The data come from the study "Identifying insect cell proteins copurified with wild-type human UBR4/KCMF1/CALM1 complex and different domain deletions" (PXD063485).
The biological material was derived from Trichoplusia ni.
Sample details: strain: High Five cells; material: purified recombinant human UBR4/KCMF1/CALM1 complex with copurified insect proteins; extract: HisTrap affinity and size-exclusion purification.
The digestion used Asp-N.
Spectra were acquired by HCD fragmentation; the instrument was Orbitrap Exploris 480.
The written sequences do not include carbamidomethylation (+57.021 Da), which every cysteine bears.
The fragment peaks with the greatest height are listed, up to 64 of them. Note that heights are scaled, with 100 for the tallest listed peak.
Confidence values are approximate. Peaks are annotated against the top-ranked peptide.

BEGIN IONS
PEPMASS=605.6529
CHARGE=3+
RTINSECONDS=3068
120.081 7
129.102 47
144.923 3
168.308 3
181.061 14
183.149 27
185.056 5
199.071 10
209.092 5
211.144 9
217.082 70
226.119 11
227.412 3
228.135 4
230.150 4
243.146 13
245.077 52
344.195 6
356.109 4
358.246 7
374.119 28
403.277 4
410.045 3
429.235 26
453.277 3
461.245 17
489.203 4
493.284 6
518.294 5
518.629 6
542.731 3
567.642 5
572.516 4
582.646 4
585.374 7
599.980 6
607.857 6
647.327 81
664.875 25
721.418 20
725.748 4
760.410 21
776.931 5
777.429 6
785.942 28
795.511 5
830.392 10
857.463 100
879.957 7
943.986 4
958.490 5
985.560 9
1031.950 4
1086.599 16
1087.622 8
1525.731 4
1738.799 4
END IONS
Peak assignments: y4 461.25, y5 647.33, y6 760.41, y7 857.46, y7++ 429.24, y8 985.56, y8++ 493.28, y9 1086.60, y10++ 607.86, y11++ 664.88, y12++ 721.42, y13++ 785.94, b2 245.08, b3 374.12, b7 830.39, b8 958.49, y13-H2O++ 776.93, y13-NH3++ 777.43, b3-H2O 356.11, a2 217.08, prec-NH3+++ 599.98, internal-PI-CO 183.15, internal-PI 211.14, internal-LN 228.14, internal-KT 230.15, internal-NK 243.15, internal-NKT 344.20, internal-KTK 358.25
Putative IDs:
1. DEELNKTKPIWTRNA | firm
PTMs: none | Calculated monoisotopic mass: 1813.9323 Da | Error: +2.5 ppm | Bond coverage: 10 of 14 | Source protein: Heat shock protein 83 (LOC113496266, A0A7E5VSK5) | Residues whose order the peaks leave open: D1-E2, T12-A15